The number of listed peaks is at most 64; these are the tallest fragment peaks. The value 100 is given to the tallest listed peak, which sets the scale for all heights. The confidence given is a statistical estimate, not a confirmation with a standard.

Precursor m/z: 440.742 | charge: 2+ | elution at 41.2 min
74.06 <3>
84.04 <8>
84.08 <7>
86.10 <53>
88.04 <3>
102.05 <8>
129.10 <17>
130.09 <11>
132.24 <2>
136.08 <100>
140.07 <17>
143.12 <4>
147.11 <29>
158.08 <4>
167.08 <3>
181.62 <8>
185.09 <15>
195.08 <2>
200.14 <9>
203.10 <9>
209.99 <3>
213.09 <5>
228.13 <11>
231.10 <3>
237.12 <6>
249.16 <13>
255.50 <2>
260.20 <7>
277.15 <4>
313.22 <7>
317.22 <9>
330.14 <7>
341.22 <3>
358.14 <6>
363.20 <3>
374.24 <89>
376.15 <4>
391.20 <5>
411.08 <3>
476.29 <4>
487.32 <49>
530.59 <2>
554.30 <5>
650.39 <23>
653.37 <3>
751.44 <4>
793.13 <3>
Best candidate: ETYLGGIK
Confidence: very strong
Calculated monoisotopic mass: 879.4702 Da
Cleavages seen: 7 of 7
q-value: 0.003
Neutral mass: 879.469 Da
Order taken from the database: none
Fragment assignments: 136.08 is immonium Y, 374.24 is y(4), 86.10 is immonium L/I, 487.32 is y(5), 147.11 is y(1), 650.39 is y(6), 129.10 is y(1)-18, 249.16 is YL-28 internal, 130.09 is y(1)-17, 228.13 is LGG internal, 317.22 is y(3), 203.10 is a(2), 102.05 is a(1), 84.04 is immonium E-18, 84.08 is immonium K-17, 260.20 is y(2), 213.09 is b(2)-18, 391.20 is YLGG internal, 751.44 is y(7), 277.15 is YL internal, 376.15 is b(3)-18, 74.06 is immonium T, 231.10 is b(2)

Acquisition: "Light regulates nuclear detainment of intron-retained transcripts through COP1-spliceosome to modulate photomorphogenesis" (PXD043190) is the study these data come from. Origin (species): Arabidopsis thaliana. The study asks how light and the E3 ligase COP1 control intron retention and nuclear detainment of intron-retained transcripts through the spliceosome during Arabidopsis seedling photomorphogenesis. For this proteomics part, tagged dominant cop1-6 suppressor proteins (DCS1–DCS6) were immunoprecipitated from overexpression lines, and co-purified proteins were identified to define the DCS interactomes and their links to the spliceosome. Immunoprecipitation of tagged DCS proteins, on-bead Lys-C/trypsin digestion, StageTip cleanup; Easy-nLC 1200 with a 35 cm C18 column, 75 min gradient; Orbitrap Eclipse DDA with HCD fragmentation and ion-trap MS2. Conditions of this sample: genotype: DCS1 overexpression (YFP tag); treatment: immunoprecipitation bait DCS1 (YFP tag). The protease here was trypsin. These are HCD spectra.